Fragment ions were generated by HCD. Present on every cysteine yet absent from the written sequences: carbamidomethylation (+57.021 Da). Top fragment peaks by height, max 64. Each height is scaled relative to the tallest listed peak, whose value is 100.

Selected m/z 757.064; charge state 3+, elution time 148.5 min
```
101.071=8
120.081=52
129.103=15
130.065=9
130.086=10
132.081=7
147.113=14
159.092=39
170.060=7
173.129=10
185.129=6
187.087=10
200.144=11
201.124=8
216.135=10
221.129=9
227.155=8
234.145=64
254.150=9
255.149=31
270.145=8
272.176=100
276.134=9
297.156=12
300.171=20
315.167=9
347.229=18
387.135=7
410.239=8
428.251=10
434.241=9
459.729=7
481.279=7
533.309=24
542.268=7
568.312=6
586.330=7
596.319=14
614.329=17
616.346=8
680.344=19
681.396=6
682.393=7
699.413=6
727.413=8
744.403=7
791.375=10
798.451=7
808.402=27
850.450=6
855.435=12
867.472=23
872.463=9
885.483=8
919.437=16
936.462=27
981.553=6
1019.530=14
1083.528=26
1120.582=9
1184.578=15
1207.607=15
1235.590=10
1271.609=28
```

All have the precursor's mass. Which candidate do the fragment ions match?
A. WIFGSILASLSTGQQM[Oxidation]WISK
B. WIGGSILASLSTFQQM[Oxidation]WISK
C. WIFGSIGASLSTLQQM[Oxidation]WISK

The answer is B, WIGGSILASLSTFQQM[Oxidation]WISK. Ion matches (b and y): 8 for A, 16 for B and 8 for C.

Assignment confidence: very high
Peak identities:
y_1 147.11
y_2 234.15
y_3 347.23
y_4 533.31
y_5 680.34
y_6 808.40
y_7 936.46
y_8 1083.53
y_8++ 542.27
y_9 1184.58
y_10 1271.61
b_2 300.17
b_6 614.33
b_7 727.41
b_8 798.45
b_9 885.48
y_1-H2O 129.10
y_1-NH3 130.09
y_2-H2O 216.14
y_5-CH4SO 616.35
y_6-CH4SO 744.40
y_6-NH3 791.38
y_7-CH4SO 872.46
y_7-NH3 919.44
y_7-H2O++ 459.73
y_8-CH4SO 1019.53
y_9-CH4SO 1120.58
y_10-CH4SO 1207.61
b_6-H2O 596.32
b_9-H2O 867.47
a_2 272.18
int(SI-CO) 173.13
int(LA) 185.13
int(SI) 201.12
int(FQ) 276.13
int(IGGS) 315.17
Imm-Q 101.07
Imm-F 120.08
Imm-W 159.09